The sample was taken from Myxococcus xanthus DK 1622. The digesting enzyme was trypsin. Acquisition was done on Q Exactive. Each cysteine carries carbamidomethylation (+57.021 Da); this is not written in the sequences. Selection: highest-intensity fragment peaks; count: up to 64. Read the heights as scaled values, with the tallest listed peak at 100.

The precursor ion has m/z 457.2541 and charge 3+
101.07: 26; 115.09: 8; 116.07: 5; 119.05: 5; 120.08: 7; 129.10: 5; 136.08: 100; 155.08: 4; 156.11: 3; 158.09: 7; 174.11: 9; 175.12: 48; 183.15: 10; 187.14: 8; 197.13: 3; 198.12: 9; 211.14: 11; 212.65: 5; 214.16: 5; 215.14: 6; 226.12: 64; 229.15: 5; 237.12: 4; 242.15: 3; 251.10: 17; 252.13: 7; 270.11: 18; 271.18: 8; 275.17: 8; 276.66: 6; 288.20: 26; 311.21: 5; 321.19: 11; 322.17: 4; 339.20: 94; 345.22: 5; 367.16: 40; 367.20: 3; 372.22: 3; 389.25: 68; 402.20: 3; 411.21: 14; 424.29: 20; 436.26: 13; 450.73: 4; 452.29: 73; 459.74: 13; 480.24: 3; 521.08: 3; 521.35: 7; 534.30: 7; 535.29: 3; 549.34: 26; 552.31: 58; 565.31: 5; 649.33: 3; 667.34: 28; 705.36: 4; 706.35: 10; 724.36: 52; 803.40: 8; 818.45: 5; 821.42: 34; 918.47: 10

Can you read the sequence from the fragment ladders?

Precursor: m/z 457.2541; charge: 3+; neutral mass: 1368.740 Da.

The y series goes from the C-terminus, and its starting value is water plus a proton (19.018):
y1 175.12: +156.10 = R
y2 288.20: +113.08 = L/I
y3 389.25: +101.05 = T
y4 552.31: +163.06 = Y
y5 667.34: +115.03 = D
y6 724.36: +57.02 = G
y7 821.42: +97.06 = P
y8 918.47: +97.05 = P
Difference between MH+ and the last y ion: 451.28 = an unresolved gap

Here is the b series, read from the N-terminus and starting from a proton (1.007):
b2 211.14: +210.13 = possibly L/I + P
b3 339.20: +128.06 = Q
b4 452.29: +113.09 = L/I
b5 549.34: +97.05 = P

Result: [210.13 Da]QLPPGDYTLR, incomplete where a mass is shown. Leu and Ile weigh the same, so both are written L.

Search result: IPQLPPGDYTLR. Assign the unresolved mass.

210.13 = IP (calculated 210.137)
Calculated mass 1368.740 Da; observed 1368.740 Da.

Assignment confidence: high
Fragment assignments: 175.12 [y1] | 288.20 [y2] | 389.25 [y3] | 552.31 [y4] | 276.66 [y4^2] | 667.34 [y5] | 724.36 [y6] | 821.42 [y7] | 411.21 [y7^2] | 918.47 [y8] | 459.74 [y8^2] | 211.14 [b2] | 339.20 [b3] | 452.29 [b4] | 549.34 [b5] | 158.09 [y1-NH3] | 271.18 [y2-NH3] | 372.22 [y3-NH3] | 534.30 [y4-H2O] | 649.33 [y5-H2O] | 706.35 [y6-H2O] | 803.40 [y7-H2O] | 402.20 [y7-H2O^2] | 450.73 [y8-H2O^2] | 321.19 [b3-H2O] | 322.17 [b3-NH3] | 183.15 [a2] | 311.21 [a3] | 424.29 [a4] | 521.35 [a5] | 155.08 [internal PG] | 187.14 [internal TL-CO] | 197.13 [internal TL-H2O] | 198.12 [internal PQ-CO] | 214.16 [internal QL-CO] | 215.14 [internal TL] | 226.12 [internal PQ] | 242.15 [internal QL] | 252.13 [internal PPG] | 270.11 [internal PGD] | 367.16 [internal PPGD] | 436.26 [internal PQLP] | 101.07 [Imm-Q] | 136.08 [Imm-Y]